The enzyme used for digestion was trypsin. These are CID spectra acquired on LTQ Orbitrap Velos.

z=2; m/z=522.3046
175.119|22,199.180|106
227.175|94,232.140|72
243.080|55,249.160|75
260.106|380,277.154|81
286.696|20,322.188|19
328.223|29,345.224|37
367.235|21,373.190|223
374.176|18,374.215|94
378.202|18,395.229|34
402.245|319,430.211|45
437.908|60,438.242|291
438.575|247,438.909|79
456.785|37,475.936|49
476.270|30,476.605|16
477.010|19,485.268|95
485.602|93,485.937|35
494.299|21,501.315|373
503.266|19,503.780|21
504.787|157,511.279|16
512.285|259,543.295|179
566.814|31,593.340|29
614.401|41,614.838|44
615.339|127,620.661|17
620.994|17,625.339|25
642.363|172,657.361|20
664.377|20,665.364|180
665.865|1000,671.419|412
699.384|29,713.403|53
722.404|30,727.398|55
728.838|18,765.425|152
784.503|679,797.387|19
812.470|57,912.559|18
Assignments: 175.12 y1, 232.14 y2, 243.08 b2-NH3, 260.11 b2, 345.22 y3, 373.19 b3, 402.25 y4, 430.21 b4, 456.79 y9++, 501.32 y5, 543.30 b5, 614.40 y6, 625.34 b6-NH3, 642.36 b6, 671.42 y7, 699.38 b7, 784.50 y8, 812.47 b8, 912.56 y9
Assignment: MQLGIVGLGR
Confidence: very high
Modifications: none
Calculated mass: 1042.5957 Da
Precursor mass error: -1.0 ppm
Precursor neutral mass: 1042.595 Da
Residues the ladder does not order: none